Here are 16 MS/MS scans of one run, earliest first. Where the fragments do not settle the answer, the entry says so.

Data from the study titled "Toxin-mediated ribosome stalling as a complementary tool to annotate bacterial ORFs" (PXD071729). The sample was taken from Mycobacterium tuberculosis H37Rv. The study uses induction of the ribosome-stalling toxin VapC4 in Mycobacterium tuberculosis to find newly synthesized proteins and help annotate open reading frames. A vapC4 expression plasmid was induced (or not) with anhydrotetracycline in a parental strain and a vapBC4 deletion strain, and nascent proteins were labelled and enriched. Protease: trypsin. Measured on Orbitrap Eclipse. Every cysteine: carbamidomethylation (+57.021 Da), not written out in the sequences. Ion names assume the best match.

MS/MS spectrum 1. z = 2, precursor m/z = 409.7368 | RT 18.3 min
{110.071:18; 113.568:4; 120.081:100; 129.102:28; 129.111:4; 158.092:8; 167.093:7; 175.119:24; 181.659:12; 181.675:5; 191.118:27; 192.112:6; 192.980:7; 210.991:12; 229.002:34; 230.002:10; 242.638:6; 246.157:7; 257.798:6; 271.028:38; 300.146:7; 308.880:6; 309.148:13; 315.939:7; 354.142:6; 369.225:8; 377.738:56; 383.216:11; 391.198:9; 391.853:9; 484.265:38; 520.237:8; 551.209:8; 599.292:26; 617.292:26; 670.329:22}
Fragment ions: -
Leading candidate: not identified

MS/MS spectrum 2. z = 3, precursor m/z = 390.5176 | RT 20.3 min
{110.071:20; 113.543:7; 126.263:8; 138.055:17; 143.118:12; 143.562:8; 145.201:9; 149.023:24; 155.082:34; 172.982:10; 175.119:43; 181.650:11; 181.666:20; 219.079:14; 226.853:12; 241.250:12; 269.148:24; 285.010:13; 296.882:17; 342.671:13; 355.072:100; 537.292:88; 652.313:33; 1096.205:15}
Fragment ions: 110.071 = immonium H | 175.119 = y(1) | 269.148 = y(4)²⁺ | 537.292 = y(4) | 652.313 = y(5)
Leading candidate: EAVAM[+15.9949]DPQHR
How sure: 0.65
Alternative assignments: other, probability 0.35

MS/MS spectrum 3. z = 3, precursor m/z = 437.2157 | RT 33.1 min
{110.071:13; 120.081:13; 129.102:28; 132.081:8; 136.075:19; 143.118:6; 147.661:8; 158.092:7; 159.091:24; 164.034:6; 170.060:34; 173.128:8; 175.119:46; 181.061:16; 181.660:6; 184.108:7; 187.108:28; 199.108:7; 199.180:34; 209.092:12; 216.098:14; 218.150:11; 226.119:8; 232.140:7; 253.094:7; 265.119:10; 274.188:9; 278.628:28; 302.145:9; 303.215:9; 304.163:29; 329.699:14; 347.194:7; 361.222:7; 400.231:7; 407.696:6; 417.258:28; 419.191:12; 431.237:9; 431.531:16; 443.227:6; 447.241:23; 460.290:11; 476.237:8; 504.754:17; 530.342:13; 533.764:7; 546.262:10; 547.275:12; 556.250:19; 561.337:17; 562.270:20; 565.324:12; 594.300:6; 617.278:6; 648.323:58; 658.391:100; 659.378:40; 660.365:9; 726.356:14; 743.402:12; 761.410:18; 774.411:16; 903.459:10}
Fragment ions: 110.071 = immonium H | 158.092 = y(1)-NH3 | 175.119 = y(1) | 278.628 = y(4)²⁺ | 304.163 = y(2) | 419.191 = y(3) | 556.250 = y(4) | 565.324 = b(6)-H2O
Leading candidate: QRGAGLGGGHDER
How sure: 0.25
Alternative assignments: TGGHAVAVPEEDK, probability 0.10; other, probability 0.65
Probably mixed in: ILTAEEAK (2+, m/z 437.75): 218.150 = y(2) | 347.194 = y(3) | 476.237 = y(4) | 547.275 = y(5) | 648.323 = y(6) | 761.410 = y(7)

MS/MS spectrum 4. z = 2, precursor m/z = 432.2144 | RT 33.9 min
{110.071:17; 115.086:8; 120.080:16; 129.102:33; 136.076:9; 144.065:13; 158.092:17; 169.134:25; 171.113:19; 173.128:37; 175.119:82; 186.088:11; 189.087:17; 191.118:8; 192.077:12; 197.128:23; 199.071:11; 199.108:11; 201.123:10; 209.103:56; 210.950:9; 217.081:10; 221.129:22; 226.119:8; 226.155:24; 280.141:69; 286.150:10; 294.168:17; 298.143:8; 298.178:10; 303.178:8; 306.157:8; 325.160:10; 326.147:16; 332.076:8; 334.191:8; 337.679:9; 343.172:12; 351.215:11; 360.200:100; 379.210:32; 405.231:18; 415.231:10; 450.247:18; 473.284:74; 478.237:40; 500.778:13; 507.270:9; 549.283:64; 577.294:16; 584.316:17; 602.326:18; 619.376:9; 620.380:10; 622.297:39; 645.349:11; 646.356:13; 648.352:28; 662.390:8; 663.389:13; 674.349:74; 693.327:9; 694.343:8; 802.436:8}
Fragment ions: -
Leading candidate: unassigned
Part of the spectrum fits: AHAVAGDAELGQR (3+, m/z 432.22): 175.119 = y(1) | 209.103 = b(2) | 280.141 = b(3) | 303.178 = y(2) | 360.200 = y(3) | 379.210 = b(4) | 450.247 = b(5) | 473.284 = y(4) | 507.270 = b(6) | 602.326 = y(5) | 622.297 = b(7) | 693.327 = b(8)

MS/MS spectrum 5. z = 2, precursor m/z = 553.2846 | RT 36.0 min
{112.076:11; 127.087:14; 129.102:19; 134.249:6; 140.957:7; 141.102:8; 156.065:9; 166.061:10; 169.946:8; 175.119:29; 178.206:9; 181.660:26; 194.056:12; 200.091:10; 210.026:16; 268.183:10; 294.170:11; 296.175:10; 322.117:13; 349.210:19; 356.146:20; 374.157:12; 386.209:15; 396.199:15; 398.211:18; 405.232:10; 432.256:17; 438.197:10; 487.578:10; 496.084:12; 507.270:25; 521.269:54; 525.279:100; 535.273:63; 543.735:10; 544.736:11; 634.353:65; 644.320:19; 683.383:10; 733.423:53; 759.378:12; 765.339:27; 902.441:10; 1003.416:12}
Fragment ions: -
Leading candidate: unassigned

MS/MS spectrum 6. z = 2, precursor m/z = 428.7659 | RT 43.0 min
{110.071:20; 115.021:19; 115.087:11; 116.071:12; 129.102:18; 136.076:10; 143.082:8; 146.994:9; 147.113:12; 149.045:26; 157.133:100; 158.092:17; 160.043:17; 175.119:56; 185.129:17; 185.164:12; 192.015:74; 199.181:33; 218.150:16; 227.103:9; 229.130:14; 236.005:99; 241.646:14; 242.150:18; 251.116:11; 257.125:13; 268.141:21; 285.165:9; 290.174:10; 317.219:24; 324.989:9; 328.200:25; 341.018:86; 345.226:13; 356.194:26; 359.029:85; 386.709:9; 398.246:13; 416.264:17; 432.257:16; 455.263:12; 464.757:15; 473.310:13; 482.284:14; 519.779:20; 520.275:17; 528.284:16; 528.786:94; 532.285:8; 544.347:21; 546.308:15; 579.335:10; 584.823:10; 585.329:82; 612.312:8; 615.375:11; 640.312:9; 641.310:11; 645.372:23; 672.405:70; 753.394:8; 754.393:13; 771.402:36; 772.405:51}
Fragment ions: 158.092 = y(1)-NH3 | 175.119 = y(1) | 242.150 = b(3) | 398.246 = b(4) | 615.375 = y(5)
Leading candidate: GIARAGRR
How sure: 0.25
Alternative assignments: ALGRAGRR, probability 0.10; AARRGGIR, probability 0.10; other, probability 0.55

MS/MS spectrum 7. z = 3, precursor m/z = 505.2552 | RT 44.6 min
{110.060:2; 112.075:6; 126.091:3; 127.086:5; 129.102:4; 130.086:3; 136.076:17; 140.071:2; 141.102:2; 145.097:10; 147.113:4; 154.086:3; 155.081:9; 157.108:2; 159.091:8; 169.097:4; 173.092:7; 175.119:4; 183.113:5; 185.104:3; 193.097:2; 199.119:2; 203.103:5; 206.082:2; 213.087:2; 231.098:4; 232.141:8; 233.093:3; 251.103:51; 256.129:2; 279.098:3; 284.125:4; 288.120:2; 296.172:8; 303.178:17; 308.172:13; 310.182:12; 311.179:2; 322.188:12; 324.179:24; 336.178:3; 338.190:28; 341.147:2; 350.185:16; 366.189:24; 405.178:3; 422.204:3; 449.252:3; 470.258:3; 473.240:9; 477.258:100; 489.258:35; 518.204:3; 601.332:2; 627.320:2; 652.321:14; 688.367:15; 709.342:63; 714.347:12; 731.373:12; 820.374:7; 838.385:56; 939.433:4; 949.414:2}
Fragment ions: -
Leading candidate: none found
Part of the spectrum fits: ATEGYWAGR (2+, m/z 505.74): 173.092 = b(2) | 175.119 = y(1) | 232.141 = y(2) | 303.178 = y(3) | 489.258 = y(4) | 652.321 = y(5) | 709.342 = y(6) | 838.385 = y(7) | 939.433 = y(8)

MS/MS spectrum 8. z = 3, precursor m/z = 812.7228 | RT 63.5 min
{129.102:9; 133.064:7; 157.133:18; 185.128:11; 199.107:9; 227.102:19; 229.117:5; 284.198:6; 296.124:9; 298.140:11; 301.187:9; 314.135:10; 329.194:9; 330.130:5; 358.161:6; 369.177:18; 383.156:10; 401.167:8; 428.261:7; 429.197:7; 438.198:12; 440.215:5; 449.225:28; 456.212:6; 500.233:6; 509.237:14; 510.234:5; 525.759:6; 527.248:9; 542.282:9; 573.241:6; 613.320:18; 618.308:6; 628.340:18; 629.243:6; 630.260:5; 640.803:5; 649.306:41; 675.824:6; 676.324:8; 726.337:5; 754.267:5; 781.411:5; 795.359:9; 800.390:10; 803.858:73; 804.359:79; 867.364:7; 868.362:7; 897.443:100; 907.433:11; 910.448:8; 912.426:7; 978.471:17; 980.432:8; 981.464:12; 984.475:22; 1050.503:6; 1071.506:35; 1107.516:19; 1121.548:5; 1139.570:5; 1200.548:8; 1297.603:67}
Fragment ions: -
Leading candidate: no reliable match

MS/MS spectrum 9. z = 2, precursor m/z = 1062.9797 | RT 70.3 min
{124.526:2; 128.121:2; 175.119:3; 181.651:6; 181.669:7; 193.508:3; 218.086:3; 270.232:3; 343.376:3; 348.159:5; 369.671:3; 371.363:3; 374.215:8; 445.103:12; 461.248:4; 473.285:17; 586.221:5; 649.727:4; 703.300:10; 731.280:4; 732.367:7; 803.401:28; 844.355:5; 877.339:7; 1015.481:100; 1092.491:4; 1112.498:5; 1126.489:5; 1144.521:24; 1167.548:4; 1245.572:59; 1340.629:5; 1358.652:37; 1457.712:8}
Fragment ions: -
Leading candidate: unknown

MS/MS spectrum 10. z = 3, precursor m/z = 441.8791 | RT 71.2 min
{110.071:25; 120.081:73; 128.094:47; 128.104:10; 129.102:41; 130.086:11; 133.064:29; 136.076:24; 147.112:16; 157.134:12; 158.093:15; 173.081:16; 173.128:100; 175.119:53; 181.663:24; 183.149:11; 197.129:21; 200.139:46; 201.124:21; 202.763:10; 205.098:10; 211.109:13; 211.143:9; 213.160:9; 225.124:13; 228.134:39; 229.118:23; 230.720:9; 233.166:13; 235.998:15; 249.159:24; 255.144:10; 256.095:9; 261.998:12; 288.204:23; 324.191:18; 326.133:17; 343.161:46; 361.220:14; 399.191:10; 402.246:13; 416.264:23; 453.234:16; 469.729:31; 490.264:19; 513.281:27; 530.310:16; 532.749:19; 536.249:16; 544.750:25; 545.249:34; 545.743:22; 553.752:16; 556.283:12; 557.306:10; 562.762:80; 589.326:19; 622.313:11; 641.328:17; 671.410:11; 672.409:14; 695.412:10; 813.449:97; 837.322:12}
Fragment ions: -
Leading candidate: unassigned

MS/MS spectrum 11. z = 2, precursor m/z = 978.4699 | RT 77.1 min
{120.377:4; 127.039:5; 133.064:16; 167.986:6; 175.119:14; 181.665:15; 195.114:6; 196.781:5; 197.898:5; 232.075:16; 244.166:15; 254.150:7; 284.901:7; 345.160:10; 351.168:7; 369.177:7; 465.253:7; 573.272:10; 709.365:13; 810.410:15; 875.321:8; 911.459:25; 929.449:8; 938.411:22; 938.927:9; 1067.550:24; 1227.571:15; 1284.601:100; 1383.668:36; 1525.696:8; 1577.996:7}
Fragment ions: -
Leading candidate: unknown

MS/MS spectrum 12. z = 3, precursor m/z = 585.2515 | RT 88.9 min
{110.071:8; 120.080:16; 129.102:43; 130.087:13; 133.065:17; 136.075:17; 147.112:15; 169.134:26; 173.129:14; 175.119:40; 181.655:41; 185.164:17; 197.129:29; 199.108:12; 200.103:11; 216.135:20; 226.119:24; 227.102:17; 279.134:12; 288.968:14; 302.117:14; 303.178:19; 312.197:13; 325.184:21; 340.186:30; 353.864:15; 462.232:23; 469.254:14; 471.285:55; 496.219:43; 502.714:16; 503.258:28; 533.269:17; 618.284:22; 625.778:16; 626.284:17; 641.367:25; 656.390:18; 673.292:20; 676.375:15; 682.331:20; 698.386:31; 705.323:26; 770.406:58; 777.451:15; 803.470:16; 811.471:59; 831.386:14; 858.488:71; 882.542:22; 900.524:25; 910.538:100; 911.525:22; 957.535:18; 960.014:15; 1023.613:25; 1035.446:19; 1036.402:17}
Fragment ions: -
Leading candidate: none found

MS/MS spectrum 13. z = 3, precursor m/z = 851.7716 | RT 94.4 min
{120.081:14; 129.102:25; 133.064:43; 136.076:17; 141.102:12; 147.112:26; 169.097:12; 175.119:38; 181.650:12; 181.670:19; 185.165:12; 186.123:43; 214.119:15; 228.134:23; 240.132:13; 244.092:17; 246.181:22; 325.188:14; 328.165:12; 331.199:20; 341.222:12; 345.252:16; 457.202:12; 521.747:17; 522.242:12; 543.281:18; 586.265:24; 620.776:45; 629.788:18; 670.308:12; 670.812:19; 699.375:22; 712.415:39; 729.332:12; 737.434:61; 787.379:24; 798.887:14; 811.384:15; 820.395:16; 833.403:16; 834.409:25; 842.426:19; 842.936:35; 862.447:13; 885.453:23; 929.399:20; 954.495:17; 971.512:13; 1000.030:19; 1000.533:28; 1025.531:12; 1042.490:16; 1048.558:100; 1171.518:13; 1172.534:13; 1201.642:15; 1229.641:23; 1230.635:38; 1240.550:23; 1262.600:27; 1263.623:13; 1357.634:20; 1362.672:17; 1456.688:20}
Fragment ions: -
Leading candidate: unidentified

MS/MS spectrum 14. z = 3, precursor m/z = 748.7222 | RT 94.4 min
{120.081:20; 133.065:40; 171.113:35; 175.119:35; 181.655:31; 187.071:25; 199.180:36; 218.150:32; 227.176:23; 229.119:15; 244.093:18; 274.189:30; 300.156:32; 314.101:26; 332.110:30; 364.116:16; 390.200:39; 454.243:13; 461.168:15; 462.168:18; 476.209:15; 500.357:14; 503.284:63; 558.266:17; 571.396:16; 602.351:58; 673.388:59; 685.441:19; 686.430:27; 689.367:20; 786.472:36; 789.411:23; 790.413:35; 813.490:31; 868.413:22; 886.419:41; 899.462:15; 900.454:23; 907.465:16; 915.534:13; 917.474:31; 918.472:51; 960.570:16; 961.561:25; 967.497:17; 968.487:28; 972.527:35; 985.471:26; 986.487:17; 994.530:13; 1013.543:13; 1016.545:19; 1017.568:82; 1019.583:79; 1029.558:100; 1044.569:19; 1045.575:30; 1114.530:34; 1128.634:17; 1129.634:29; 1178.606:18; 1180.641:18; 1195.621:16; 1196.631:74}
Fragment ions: -
Leading candidate: no peptide assigned
Part of the spectrum fits: IIAQEDDTVEVGGELAVIGDAK (3+, m/z 748.05): 218.150 = y(2) | 227.176 = b(2) | 390.200 = y(4) | 503.284 = y(5) | 602.351 = y(6) | 673.388 = y(7) | 786.472 = y(8) | 886.419 = b(8) | 1029.558 = y(11) | 1114.530 = b(10) | 1128.634 = y(12)

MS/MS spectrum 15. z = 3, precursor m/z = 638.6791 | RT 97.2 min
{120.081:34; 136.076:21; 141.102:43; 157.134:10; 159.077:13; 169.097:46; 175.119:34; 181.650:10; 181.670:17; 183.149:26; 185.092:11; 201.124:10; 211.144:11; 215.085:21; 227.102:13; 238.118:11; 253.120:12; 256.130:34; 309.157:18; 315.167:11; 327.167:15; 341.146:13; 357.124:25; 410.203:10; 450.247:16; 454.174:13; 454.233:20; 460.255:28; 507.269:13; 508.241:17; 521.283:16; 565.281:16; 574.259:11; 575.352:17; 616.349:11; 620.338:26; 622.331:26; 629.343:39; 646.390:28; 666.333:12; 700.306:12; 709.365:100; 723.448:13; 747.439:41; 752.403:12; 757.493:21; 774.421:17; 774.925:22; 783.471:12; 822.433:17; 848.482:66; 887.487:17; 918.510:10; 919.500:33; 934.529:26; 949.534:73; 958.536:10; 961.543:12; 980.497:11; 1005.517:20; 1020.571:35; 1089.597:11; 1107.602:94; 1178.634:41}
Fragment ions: -
Leading candidate: not identified

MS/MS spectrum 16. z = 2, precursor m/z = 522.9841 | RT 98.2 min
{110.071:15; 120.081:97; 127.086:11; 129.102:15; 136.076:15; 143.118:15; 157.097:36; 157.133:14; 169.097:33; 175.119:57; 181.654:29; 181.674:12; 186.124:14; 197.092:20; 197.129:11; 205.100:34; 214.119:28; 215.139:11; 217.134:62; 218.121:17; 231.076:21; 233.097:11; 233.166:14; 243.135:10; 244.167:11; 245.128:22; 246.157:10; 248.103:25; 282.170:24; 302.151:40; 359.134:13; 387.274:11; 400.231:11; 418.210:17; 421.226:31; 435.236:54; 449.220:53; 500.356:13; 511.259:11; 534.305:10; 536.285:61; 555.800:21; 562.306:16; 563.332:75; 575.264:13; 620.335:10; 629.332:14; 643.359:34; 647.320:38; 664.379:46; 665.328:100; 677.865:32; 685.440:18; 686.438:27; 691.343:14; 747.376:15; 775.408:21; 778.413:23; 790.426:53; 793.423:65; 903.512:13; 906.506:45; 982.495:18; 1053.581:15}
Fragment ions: -
Leading candidate: no confident match